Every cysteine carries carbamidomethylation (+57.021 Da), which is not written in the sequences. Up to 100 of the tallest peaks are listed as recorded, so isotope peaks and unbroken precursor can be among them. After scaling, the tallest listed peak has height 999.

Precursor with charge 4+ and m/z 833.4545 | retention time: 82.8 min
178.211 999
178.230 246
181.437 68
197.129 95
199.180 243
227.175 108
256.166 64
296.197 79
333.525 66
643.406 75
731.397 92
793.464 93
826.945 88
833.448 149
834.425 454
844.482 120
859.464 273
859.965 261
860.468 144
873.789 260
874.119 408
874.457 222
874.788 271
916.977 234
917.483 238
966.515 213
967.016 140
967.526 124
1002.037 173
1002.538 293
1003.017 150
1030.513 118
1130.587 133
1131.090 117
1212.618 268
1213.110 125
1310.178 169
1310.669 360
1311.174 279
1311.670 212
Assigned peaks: 199.180 = a2; 227.175 = b2; 296.197 = b3-H2O; 859.464 = y15++; 859.965 = y15++ isotope; 860.468 = y15++ 2nd isotope; 873.789 = y23+++; 874.119 = y23+++ isotope; 874.457 = y23+++ 2nd isotope; 874.788 = y23+++ 3rd isotope; 916.977 = y16++; 917.483 = y16++ isotope; 966.515 = y17++; 967.016 = y17++ isotope; 1002.037 = y18++; 1002.538 = y18++ isotope; 1130.587 = y20++; 1131.090 = y20++ isotope; 1310.178 = y23++; 1310.669 = y23++ isotope; 1311.174 = y23++ 2nd isotope; 1311.670 = y23++ 3rd isotope
Sequence: LISLLTAPVYEQAVDGGPGLHK(gg)QVFHSLAR
Certainty: 0.60
Alternatives: none close

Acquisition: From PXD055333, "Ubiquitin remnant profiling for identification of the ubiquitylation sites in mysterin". The sample comes from Homo sapiens. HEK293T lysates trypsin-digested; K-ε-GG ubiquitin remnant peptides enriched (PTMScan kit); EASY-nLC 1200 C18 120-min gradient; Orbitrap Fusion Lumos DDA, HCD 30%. Sample details: strain: HEK293T; material: cells; genotype: mysterin RING finger mutant (H4014N) overexpression; extract: K-ε-GG ubiquitin remnant peptide enrichment. Enzyme used for proteolysis: trypsin. Run on Orbitrap Fusion Lumos, fragmented with HCD.